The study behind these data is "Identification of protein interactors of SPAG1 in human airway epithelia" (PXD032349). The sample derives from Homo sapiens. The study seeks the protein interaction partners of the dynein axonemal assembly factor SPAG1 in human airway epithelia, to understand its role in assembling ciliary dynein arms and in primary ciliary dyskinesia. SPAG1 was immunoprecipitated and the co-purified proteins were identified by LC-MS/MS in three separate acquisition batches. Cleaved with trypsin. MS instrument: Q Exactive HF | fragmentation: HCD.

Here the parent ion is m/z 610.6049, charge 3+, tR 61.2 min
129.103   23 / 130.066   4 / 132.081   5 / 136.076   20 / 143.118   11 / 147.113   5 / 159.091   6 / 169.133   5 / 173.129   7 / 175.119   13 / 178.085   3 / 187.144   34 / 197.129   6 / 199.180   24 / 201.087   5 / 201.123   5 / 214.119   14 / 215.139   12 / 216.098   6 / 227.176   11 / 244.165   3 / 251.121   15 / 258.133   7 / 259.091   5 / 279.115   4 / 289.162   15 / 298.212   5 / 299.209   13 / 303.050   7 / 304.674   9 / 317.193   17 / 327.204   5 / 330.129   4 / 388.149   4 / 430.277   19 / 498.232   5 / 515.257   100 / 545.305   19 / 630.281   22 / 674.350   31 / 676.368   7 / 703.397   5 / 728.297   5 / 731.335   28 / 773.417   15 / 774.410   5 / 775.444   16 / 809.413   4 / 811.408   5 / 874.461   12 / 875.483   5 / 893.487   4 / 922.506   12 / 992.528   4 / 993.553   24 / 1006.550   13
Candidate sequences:
#1 MFSQYAEELTDPENR [secure]
Modifications: none
Calculated monoisotopic mass: 1828.7938 Da
Precursor error: -0.5 ppm
Share of listed intensity explained: 34%
Cleavages seen: 7 of 14
Observed mass: 1828.793 Da
Peak assignments: {"136.076": "imm Y", "175.119": "y1", "251.121": "a2", "258.133": "y4^2", "279.115": "b2", "289.162": "y2", "330.129": "int. AEE", "498.232": "y4-17", "515.257": "y4", "630.281": "y5", "728.297": "b6", "731.335": "y6"}
Another precursor seems to contribute: GVGIISEGNETVEDIAAR [z=3] - b3 214.119, y3 317.193, b4 327.204, y4 430.277, y5 545.305, y6 674.350, y7 773.417, y8 874.461